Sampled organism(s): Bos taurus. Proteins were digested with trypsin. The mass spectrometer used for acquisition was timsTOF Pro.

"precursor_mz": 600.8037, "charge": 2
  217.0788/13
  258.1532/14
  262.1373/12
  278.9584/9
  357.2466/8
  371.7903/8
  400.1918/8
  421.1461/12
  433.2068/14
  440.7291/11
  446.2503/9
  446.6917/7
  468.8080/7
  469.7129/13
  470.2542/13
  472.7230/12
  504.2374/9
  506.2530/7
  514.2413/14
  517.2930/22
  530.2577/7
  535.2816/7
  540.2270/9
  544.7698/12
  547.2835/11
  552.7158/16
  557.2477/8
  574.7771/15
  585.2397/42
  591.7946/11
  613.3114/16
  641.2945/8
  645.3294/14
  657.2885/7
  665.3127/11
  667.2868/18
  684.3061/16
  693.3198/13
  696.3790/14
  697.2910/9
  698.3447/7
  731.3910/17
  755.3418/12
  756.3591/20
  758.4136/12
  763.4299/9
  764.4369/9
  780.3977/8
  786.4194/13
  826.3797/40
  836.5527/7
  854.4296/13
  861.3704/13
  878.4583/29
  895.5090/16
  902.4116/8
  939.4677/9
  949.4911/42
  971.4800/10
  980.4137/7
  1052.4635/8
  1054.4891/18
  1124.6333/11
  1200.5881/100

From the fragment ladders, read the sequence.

The precursor at m/z 600.8037, charge 2+, has a neutral mass of 1199.593 Da.

With water plus a proton (19.018) as the starting point, the y ladder from the C-terminus reads:
y2 262.1373: +243.1195 = a gap that could be D + K, or G + W, or R + S
y? 517.2930: +255.1557 = a gap that could be R + V
y? 763.4299: +246.1369 = a gap that could be F + V
y? 878.4583: +115.0284 = D
y? 949.4911: +71.0328 = A
From the end of the y ladder to the whole peptide (MH+): 251.11 = a gap that could be H + N

We read the b series from the N-terminus, starting from a proton (1.007):
b? 585.2397: +584.2324 = a gap (residues unknown)
b? 684.3061: +99.0664 = V
b? 755.3418: +71.0357 = A
b? 826.3797: +71.0379 = A
b? 939.4677: +113.0880 = L/I
b? 1054.4891: +115.0214 = D
Between the last b ion and the whole peptide (MH+ - H2O): 128.10 = K

The complement of y 763.4299 lies 147.06 from b 585.2397: F

Reading, N- to C-terminus: [gap 251.11]ADFVAALDK (unresolved stretches are given as masses). L stands for leucine or isoleucine, which have the same mass.

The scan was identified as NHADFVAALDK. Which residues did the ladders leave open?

The gap of 251.11 is NH, calculated 251.102.
Calculated mass 1199.593 Da; observed 1199.593 Da.

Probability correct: 99%
Matched peaks: y2 (262.1373), y5 (517.2930), y7 (763.4299), y8 (878.4583), y9 (949.4911), b5 (585.2397), b6 (684.3061), b7 (755.3418), b8 (826.3797), b9 (939.4677), b10 (1054.4891), b4-NH3 (421.1461), b6-NH3 (667.2868), a5 (557.2477), precursor-H2O++ (591.7946), precursor (1200.5881), int(ADFV) (433.2068)